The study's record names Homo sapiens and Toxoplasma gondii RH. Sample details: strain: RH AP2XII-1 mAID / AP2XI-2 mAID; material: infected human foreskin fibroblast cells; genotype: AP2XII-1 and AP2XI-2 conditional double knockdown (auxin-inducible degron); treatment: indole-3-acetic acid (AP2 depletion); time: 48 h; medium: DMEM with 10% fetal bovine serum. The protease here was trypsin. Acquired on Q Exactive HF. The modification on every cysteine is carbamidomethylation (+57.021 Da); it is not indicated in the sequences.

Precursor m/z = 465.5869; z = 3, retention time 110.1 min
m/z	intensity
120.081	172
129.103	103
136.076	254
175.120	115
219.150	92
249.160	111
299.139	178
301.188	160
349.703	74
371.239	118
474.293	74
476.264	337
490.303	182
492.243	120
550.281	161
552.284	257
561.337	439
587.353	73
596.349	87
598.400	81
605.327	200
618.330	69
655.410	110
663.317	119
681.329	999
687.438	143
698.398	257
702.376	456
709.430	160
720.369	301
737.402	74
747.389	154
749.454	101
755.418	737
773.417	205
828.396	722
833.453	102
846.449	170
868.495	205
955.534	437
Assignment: YYLSLGHALTTR [99%]
Theoretical neutral mass: 1393.7354 Da
Backbone bonds with an ion: 7 of 11
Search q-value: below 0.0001
Protein: Transmembrane protein (BN1205_006990, B9QCF8)
Fragment ions:
| m/z | ion |
|---|---|
| 136.076 | immonium Y |
| 175.120 | y1+ |
| 299.139 | a2+ |
| 349.703 | y6++ |
| 490.303 | y4+ |
| 561.337 | y5+ |
| 698.398 | y6+ |
| 737.402 | y7-H2O+ |
| 755.418 | y7+ |
| 868.495 | y8+ |
| 955.534 | y9+ |